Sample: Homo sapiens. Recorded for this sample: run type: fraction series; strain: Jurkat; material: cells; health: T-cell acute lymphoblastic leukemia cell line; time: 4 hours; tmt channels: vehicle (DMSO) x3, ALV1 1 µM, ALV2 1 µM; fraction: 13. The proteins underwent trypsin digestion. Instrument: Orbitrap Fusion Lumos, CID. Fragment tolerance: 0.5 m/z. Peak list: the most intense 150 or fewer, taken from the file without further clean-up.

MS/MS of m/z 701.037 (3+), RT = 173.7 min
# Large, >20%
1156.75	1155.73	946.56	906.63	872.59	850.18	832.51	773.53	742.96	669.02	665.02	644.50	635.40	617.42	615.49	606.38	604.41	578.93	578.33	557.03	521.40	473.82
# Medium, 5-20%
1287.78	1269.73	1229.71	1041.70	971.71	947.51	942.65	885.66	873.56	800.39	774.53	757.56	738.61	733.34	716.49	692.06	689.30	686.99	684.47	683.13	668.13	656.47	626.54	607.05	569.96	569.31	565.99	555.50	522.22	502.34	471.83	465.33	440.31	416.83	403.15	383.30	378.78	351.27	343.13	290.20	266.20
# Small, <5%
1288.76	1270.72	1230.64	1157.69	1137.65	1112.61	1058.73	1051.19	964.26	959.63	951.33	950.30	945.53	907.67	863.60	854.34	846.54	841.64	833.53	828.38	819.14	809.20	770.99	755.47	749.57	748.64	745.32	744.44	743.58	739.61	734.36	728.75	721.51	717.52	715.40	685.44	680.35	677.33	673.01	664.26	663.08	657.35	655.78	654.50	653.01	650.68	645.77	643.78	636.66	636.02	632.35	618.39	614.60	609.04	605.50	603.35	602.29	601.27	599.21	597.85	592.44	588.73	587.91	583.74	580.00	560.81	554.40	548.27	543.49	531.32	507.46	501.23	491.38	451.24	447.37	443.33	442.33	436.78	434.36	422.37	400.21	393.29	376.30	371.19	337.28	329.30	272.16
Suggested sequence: [TMT6plex]-YPNPMNPSVVGVDVLDR, probability 99%
PTMs: a TMT 6/10/11-plex tag on the N-terminus
Chemical formula: C90[13C]4H150N23[15N]O28S
Bonds covered: 14 of 16
Source protein: PRELI domain containing protein 3B (PRELID3B, Q9Y3B1)
Measured neutral mass: 2100.089 Da
Residues whose order the peaks leave open: P2-N3, D16-R17
Interpreted peaks:
290.20: y2
502.34: y4
617.42: y5
716.49: y6
773.53: y7
872.59: y8
436.78: y8(2+)
971.71: y9
1058.73: y10
1155.73: y11
578.33: y11(2+)
1269.73: y12
635.40: y12(2+)
749.57: y14(2+)
393.29: b1
604.41: b3
351.27: b4(2+)
832.51: b5
416.83: b5(2+)
946.56: b6
473.82: b6(2+)
1229.71: b9
615.49: b9(2+)
665.02: b10(2+)
742.96: b12(2+)
850.18: b14(2+)
906.63: b15(2+)
557.03: b8-18(2+)
606.38: b9-18(2+)
605.50: b3 isotope
618.39: y5 isotope
717.52: y6 isotope
774.53: y7 isotope
833.53: b5 isotope
873.56: y8 isotope
947.51: b6 isotope
1230.64: b9 isotope
1270.72: y12 isotope